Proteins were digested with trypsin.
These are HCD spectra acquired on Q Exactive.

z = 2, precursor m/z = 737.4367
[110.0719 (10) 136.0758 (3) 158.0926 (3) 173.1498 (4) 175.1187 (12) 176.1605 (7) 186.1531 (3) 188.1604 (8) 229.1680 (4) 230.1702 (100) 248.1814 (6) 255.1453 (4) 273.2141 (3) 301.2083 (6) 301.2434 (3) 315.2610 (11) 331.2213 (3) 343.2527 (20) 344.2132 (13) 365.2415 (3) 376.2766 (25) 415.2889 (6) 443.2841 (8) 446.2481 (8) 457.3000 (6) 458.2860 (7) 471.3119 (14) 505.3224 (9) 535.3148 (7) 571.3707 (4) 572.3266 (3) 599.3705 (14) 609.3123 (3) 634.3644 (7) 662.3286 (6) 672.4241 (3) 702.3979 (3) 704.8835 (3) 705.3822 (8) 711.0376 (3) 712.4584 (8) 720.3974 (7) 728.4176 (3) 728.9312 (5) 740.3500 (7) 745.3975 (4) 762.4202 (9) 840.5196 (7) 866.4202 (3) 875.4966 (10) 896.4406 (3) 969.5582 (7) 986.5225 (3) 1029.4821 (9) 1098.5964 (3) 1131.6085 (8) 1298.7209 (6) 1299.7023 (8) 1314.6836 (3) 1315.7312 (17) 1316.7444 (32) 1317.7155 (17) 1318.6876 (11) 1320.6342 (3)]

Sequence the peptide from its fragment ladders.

The precursor at m/z 737.4367 with charge 2+ has a neutral mass of 1472.859 Da.

The y-ion series, read from the C-terminus, with a start of 19.018 (water plus a proton):
y1 376.2766: +357.2588 = K(+229.16)
y2 505.3224: +129.0458 = E
y3 634.3644: +129.0420 = E
y4 762.4202: +128.0558 = Q
y5 875.4966: +113.0764 = L/I
y7 1131.6085: +256.1119 = maybe Q + Q
Taking the last y ion from MH+ leaves 342.26 = L/I with the terminal +229.16

We read the b series from the N-terminus, starting from a proton (1.007):
b1 343.2527: +342.2454 = L/I with the terminal +229.16
b2 471.3119: +128.0592 = Q
b3 599.3705: +128.0586 = Q
b4 712.4584: +113.0879 = L/I
b5 840.5196: +128.0612 = Q
b6 969.5582: +129.0386 = E
b7 1098.5964: +129.0382 = E
Last b ion to whole peptide (MH+, less water): 357.26 = K(+229.16)

Matched to (tmt)-LQQLQEEK(tmt), 1472.860 Da calc. The steps do not tell L from I, so the letters chosen there are not shown by the ladders.

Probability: 0.99
Matched peaks: 376.2766 (y1 +K(tmt)) | 505.3224 (y2 +E) | 634.3644 (y3 +E) | 762.4202 (y4 +Q) | 875.4966 (y5 +L) | 1131.6085 (y7 +QQ) | 343.2527 (b1 +(tmt)-L) | 471.3119 (b2 +Q) | 599.3705 (b3 +Q) | 712.4584 (b4 +L) | 840.5196 (b5 +Q) | 969.5582 (b6 +E) | 1098.5964 (b7 +E) | 745.3975 (y4-NH3) | 986.5225 (y6-NH3) | 315.2610 (a1) | 571.3707 (a3) | 728.9312 (precursor-NH3++) | 230.1702 (intact tag)
Likely also present: (tmt)-TDYMVGSYGPR/2 at m/z 737.86, with 175.1187 (y1) | 446.2481 (b2) | 609.3123 (b3) | 740.3500 (b4) | 866.4202 (y8) | 896.4406 (b6) | 1029.4821 (y9)